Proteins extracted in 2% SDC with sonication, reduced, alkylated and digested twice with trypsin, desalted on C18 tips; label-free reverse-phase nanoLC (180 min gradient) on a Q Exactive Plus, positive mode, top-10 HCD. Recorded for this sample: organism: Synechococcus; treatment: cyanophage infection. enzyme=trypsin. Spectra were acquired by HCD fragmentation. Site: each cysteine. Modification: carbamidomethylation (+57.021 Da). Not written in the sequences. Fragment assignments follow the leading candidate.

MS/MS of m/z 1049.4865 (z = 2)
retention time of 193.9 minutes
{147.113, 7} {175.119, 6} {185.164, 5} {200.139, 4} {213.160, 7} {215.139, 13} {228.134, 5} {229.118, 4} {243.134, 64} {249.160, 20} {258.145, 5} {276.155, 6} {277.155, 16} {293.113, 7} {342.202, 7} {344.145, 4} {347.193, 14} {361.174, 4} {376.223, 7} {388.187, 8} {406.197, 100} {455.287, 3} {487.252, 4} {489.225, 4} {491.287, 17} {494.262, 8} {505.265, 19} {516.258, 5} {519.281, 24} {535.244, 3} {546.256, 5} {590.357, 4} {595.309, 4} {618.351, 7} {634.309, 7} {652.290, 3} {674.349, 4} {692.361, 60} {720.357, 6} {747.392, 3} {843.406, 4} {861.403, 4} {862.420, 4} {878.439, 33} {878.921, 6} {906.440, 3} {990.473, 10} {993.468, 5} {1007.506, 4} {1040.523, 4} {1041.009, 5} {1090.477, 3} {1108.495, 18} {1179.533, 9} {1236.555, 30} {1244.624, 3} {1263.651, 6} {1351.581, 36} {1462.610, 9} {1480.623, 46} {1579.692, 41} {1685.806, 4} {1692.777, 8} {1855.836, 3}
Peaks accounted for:
- 406.20: b3
- 243.13: b2
- 692.36: y6
- 1480.62: y13
- 1579.69: y14
- 1351.58: y12
- 878.44: y7
- 1236.56: y11
- 519.28: b4
- 249.16: int. YI-CO
- 505.27: int. EYIV
- 1108.50: y9
- 491.29: a4
- 277.16: int. YI
- 347.19: y3
- 215.14: a2
- 990.47: b9
- 1462.61: y13-H2O
- 1179.53: y10
- 494.26: y4
- 1692.78: y15
- 388.19: b3-H2O
- 618.35: b5
- 293.11: int. EY
- 342.20: int. IVE
- 376.22: int. YIV
- 147.11: y1
- 213.16: int. IV
- 276.16: y2
- 993.47: y8
- 185.16: int. IV-CO
- 258.15: y2-H2O
- 546.26: int. PTFAE
- 674.35: y6-H2O
- 590.36: a5
- 229.12: int. VE
- 862.42: b7
- 344.15: int. VED
- 595.31: y5
- 1090.48: y9-H2O
- 747.39: b6
- 1855.84: y16
Leading candidate: IEYIVEDGAS[Formyl]DWPTFAEK, 0.90
Modifications: formylation on S10
Chemical formula: C96H136N20O33
Share of listed intensity explained: 88%
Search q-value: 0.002
Order taken from the database: I1-E2